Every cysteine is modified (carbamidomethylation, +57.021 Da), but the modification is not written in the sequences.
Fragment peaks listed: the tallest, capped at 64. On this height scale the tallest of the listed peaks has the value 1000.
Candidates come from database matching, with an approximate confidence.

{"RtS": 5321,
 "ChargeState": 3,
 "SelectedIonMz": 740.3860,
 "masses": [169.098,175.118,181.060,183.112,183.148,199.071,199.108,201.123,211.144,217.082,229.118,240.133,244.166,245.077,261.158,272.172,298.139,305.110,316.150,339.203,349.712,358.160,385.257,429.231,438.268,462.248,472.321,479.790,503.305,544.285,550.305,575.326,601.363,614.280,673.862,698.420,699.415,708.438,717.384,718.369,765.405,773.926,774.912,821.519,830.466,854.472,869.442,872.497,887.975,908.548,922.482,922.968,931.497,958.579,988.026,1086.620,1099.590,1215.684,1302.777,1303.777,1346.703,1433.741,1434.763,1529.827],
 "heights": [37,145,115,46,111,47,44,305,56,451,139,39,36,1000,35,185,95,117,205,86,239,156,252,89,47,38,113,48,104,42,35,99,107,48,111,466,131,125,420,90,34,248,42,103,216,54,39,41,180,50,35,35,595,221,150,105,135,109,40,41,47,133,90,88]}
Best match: DEISDLLSMEQHID[Dehydrated]LIIPR [85%]; or another sequence or form [15%]
Chemical formula: C97H159N25O32S; Theoretical neutral mass: 2218.1304 Da; From protein: Uncharacterized protein (PSYICH_LOCUS665, A0A9P0CKB1); Location: 533-551; Taxon: Psylliodes chrysocephalus; Measured neutral mass: 2218.136 Da; Residues the ladder does not order: D1-E2, E10-Q11, D14-I16
Fragment matches: 175.118 y1 | 272.172 y2 | 385.257 y3 | 708.438 y6 | 821.519 y7 | 958.579 y8 | 479.790 y8^2+ | 1215.684 y10 | 1346.703 y11 | 673.862 y11^2+ | 1433.741 y12 | 717.384 y12^2+ | 773.926 y13^2+ | 830.466 y14^2+ | 887.975 y15^2+ | 931.497 y16^2+ | 988.026 y17^2+ | 245.077 b2 | 358.160 b3 | 1529.827 y13-NH3 | 765.405 y13-NH3^2+ | 922.482 y16-H2O^2+ | 922.968 y16-NH3^2+ | 217.082 a2 | 183.112 internal-IS-H2O | 183.148 internal-IP-CO | 201.123 internal-IS | 211.144 internal-IP | 229.118 internal-DL | 298.139 internal-ISD-H2O | 316.150 internal-ISD | 429.231 internal-ISDL

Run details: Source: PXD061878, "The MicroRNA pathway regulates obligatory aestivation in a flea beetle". Sample organism: Psylliodes chrysocephalus. The sample: material: whole body, adult females (pool of 4). Digest: trypsin. The measurements used Q Exactive as the mass spectrometer and HCD for fragmentation.